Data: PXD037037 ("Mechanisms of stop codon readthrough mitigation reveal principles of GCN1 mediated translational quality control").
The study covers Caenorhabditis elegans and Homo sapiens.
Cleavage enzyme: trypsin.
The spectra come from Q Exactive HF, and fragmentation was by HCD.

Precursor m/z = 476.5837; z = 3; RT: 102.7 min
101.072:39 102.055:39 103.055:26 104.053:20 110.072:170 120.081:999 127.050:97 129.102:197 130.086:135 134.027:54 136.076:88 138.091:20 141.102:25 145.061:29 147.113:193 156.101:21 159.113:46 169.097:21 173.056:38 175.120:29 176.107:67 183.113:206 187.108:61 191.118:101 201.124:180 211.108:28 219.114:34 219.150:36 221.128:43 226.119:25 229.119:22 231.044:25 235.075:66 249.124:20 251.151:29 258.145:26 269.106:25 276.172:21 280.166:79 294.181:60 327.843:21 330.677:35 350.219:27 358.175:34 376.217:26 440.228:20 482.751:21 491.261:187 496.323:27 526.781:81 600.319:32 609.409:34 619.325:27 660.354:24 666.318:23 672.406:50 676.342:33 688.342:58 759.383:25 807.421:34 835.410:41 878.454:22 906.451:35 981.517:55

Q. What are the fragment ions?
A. 147.113 [y1], 294.181 [y2], 221.128 [y3 2+], 981.517 [y8], 491.261 [y8 2+], 526.781 [y9 2+], 600.319 [y10 2+], 229.119 [b2], 129.102 [y1-H2O], 130.086 [y1-NH3], 276.172 [y2-H2O], 482.751 [y8-NH3 2+], 211.108 [b2-H2O], 358.175 [b3-H2O], 102.055 [a1], 201.124 [a2], 141.102 [int(AP-CO)], 169.097 [int(AP)], 191.118 [int(FA-CO)], 219.114 [int(FA)], 249.124 [int(TF)], 440.228 [int(PARD)], 688.342 [int(PARDTF)], 120.081 [imm F]

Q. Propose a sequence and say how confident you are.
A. EVFAPARDTFFK
Est. probability: 0.99
Other candidates: n/a

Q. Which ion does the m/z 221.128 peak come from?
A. You are looking at y3 2+ at m/z 221.128, which corresponds to the last 3 residues (FFK), charge 2+.

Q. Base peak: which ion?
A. The peak at m/z 120.081 belongs to imm F, i.e. the immonium ion of phenylalanine.

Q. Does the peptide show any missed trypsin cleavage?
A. Missed after R7; count 1.

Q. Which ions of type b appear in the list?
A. b2.